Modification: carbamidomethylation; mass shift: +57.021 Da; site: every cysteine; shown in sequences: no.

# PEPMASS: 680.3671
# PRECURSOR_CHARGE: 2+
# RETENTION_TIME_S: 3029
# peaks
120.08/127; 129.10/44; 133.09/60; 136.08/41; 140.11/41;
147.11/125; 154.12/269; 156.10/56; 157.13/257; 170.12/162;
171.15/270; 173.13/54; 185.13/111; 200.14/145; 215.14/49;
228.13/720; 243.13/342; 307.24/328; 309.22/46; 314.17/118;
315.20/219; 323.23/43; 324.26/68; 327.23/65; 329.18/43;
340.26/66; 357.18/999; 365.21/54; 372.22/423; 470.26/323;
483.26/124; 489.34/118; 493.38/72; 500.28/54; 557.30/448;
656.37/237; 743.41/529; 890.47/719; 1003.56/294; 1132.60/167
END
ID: [Carbamyl]-AIELFSVGQGPAK
P(correct): 85%
Lower-ranked matches: none of these, 15%
PTMs: carbamylation on the N-terminus
Molecular formula: C61H98N16O19
Precursor error: +0.2 ppm
Share of listed intensity explained: 73%
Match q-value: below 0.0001
Residues whose order the peaks leave open: A1-I2, P11-A12
Annotated peaks:
y1	147.11
y3	315.20
y4	372.22
y5	500.28
y6	557.30
y7	656.37
y8	743.41
y9	890.47
y10	1003.56
y11	1132.60
b2	228.13
b3	357.18
b4	470.26
y1-H2O	129.10
y5-NH3	483.26
a2	200.14
a3	329.18
int IE-CO	215.14
int IE	243.13
imm F	120.08

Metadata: Organism: Mus musculus. Protein digestion was performed with trypsin. MS/MS fragmentation: HCD.